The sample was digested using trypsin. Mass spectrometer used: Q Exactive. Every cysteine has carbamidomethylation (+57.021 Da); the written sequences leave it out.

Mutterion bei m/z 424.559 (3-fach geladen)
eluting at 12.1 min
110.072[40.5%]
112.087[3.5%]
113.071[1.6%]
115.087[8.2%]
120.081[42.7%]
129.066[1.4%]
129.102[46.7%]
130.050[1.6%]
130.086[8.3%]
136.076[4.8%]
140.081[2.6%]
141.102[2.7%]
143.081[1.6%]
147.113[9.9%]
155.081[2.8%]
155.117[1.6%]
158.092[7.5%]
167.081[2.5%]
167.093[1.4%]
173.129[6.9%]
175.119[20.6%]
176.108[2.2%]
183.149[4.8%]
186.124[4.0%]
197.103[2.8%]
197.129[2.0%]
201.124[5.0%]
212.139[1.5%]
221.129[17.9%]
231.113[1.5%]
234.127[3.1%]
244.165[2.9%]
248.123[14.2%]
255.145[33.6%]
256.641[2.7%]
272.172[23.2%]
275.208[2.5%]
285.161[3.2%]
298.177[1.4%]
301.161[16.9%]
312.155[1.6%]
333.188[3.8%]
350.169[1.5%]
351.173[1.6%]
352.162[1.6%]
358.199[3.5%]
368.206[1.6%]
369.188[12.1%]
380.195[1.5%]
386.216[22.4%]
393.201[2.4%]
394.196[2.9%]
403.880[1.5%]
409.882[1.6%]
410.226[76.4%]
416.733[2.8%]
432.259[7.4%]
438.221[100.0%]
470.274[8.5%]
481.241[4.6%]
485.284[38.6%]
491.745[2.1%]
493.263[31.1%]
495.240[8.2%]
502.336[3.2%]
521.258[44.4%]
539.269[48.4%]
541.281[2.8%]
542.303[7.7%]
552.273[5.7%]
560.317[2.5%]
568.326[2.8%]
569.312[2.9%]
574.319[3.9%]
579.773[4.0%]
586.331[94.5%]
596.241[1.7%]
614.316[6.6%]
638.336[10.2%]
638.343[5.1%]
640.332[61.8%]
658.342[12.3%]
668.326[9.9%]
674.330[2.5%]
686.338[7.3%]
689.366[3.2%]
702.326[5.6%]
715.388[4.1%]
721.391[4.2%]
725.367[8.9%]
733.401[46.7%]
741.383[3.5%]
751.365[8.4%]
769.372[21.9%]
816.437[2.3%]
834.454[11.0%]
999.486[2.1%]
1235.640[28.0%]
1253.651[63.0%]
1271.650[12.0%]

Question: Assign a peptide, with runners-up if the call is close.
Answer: RSGHTFTVNPR
Certainty: 99%
Runners-up: none in contention

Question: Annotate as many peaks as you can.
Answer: 110.072: imm(H) | 112.087: imm(R-NH3) | 120.081: imm(F) | 158.092: y_1-NH3 | 173.129: int(TV-CO) | 175.119: y_1 | 201.124: int(TV) | 255.145: y_2-NH3 | 272.172: y_2 | 301.161: b_3 | 350.169: int(TFT) | 358.199: y_6-H2O++ | 368.206: y_3-H2O | 369.188: y_3-NH3 | 386.216: y_3 | 394.196: b_7++ | 410.226: a_4 | 438.221: b_4 | 485.284: y_4 | 491.745: b_9-H2O++ | 521.258: b_5-H2O | 539.269: b_5 | 568.326: y_5-H2O | 586.331: y_5 | 658.342: a_6 | 668.326: b_6-H2O | 686.338: b_6 | 715.388: y_6-H2O | 733.401: y_6 | 769.372: b_7-H2O | 816.437: y_7-H2O | 834.454: y_7